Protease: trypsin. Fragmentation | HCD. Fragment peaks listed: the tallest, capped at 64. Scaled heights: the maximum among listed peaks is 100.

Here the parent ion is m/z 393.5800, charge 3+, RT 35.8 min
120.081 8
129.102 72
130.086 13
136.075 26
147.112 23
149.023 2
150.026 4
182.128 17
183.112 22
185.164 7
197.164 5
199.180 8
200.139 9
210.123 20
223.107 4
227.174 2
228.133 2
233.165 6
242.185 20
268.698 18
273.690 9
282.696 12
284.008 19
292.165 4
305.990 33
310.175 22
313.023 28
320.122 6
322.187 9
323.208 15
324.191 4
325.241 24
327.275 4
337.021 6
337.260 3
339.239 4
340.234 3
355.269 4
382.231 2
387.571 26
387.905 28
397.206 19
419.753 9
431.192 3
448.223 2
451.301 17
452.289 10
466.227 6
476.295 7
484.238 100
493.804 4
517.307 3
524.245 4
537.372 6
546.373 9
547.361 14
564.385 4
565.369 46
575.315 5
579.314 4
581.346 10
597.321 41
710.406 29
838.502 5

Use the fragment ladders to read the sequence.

The precursor at m/z 393.5800, charge 3+, has a neutral mass of 1177.718 Da.

Here is the y series, read from the C-terminus and starting from water plus a proton (19.018):
y1 147.112: +128.094 = K
y2 310.175: +163.063 = Y
y3 397.206: +87.031 = S
y4 484.238: +87.032 = S
y5 597.321: +113.083 = L/I
y6 710.406: +113.085 = L/I
y7 838.502: +128.096 = K
Spacing between the final y ion and MH+: 340.22 = an unresolved gap

These steps get as far as {340.22}KLLSSYK, leaving the gaps open. I and L are not distinguished.

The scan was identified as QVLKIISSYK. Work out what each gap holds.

- QVL: calculated 340.211, observed 340.22
Calculated mass 1177.707 Da; observed 1177.718 Da.

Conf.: 0.90
Annotation: [(129.10, "y1-H2O+"), (130.09, "y1-NH3+"), (136.08, "Imm-Y"), (147.11, "y1+"), (199.18, "internal II-CO"), (200.14, "a2+"), (210.12, "b2-H2O+"), (227.17, "internal II"), (228.13, "b2+"), (242.19, "internal LK"), (282.70, "b5-H2O++"), (292.17, "y2-H2O+"), (310.18, "y2+"), (323.21, "b3-H2O+"), (324.19, "b3-NH3+"), (339.24, "b6-H2O++"), (355.27, "internal LKI"), (387.57, "parent-H2O+++"), (387.91, "parent-H2O+++ iso1"), (397.21, "y3+"), (419.75, "y7++"), (451.30, "b4-H2O+"), (452.29, "b4-NH3+"), (466.23, "y4-H2O+"), (476.30, "y8++"), (484.24, "y4+"), (564.39, "b5-H2O+"), (565.37, "b5-NH3+"), (579.31, "y5-H2O+"), (597.32, "y5+"), (710.41, "y6+"), (838.50, "y7+")]